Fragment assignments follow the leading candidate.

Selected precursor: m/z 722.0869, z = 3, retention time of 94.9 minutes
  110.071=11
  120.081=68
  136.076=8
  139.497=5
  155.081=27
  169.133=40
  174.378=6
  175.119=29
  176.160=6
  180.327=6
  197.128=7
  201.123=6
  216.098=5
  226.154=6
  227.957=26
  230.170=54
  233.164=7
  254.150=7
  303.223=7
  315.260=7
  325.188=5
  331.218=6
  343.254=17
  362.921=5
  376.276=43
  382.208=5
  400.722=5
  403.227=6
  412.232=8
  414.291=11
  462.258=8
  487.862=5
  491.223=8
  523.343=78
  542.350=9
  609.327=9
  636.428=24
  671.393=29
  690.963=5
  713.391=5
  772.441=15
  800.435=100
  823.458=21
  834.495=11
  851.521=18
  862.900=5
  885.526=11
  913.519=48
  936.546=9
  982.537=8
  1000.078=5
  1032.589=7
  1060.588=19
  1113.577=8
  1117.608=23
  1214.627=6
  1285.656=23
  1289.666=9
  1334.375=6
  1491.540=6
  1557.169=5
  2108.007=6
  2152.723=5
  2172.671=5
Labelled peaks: 376.276 -> y1 +K(+229.16), 523.343 -> y2 +F, 636.428 -> y3 +I, 851.521 -> y5 +QS, 343.254 -> b1 +(+229.16)-I, 414.291 -> b2 +A, 542.350 -> b3 +Q, 671.393 -> b4 +E, 800.435 -> b5 +E, 913.519 -> b6 +I, 1060.588 -> b7 +F, 1117.608 -> b8 +G, 834.495 -> y5-NH3, 315.260 -> a1, 772.441 -> a5, 885.526 -> a6, 1032.589 -> a7, 155.081 -> internal GP, 169.133 -> internal PV-CO, 197.128 -> internal PV, 201.123 -> internal SI, 216.098 -> internal QS, 254.150 -> internal GPV, 325.188 -> internal PVQ, 382.208 -> internal GPVQ, 120.081 -> imm(F), 230.170 -> intact tag
Rank 1: (+229.16)-IAQEEIFGPVQSIFK(+229.16)
How sure: high, 99%
Modified residues: a TMT 6/10/11-plex tag on the N-terminus and a TMT 6/10/11-plex tag on K15 | Elemental formula: C96[13C]8H164N20[15N]2O27 | Monoisotopic mass: 2163.2345 Da | Mass error: +2.0 ppm | Explained intensity: 69% | Backbone bonds with an ion: 12 of 14 | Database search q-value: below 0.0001 | Measured neutral mass: 2163.239 Da

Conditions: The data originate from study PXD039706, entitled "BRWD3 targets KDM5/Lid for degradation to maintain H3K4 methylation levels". Taxon: Drosophila melanogaster. Recorded for this sample: material: embryos; time: 18-24 h after egg laying; extract: anti-HA immunoprecipitation; mixed conditions: BRWD3-HA IP and Oregon-R control IP, 3 replicates each. Peptides were produced with trypsin as the protease. How were the spectra acquired? On Orbitrap Fusion, using HCD.